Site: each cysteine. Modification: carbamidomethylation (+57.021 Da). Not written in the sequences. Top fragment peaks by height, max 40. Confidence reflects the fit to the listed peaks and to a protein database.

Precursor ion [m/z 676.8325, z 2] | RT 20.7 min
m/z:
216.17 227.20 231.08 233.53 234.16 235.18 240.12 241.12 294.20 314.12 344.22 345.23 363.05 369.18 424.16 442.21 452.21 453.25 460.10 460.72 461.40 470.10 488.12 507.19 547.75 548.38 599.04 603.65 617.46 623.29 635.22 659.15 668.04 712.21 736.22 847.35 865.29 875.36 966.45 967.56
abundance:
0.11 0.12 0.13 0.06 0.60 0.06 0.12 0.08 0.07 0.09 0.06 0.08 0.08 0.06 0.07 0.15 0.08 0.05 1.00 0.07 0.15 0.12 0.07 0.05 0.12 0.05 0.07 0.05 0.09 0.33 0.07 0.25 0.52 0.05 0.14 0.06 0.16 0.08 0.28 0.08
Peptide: EEKTELYPESK
Confidence: 99%
Formula: C59H93N13O23
Mass error: -0.2 ppm
Matched intensity: 74%
Bonds covered: 8 of 10
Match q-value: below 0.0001
Protein: Quinol oxidase subunit 1 (qoxB, P34956)
Protein positions: 566-576
Order not shown by the fragments: S10-K11
Peaks accounted for:
m/z 234.16: y2
m/z 363.05: y3
m/z 460.10: y4
m/z 623.29: y5
m/z 736.22: y6
m/z 865.29: y7
m/z 966.45: y8
m/z 547.75: y9²⁺
m/z 488.12: b4
m/z 216.17: y2-H2O
m/z 345.23: y3-H2O
m/z 442.21: y4-H2O
m/z 847.35: y7-H2O
m/z 424.16: y7-H2O²⁺
m/z 369.18: b3-H2O
m/z 470.10: b4-H2O
m/z 599.04: b5-H2O
m/z 712.21: b6-H2O
m/z 875.36: b7-H2O
m/z 231.08: a2
m/z 668.04: precursor-H2O²⁺
m/z 967.56: y8 M+1

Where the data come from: The sample was taken from Bacillus subtilis subsp. subtilis NCIB 3610 = ATCC 6051 = DSM 10. Sample conditions: strain: NCIB 3610; material: pellicle biofilm cells; time: 32 h. For digestion, trypsin was used. Spectra were acquired by HCD fragmentation. Fragment m/z values are accurate only to about 0.5.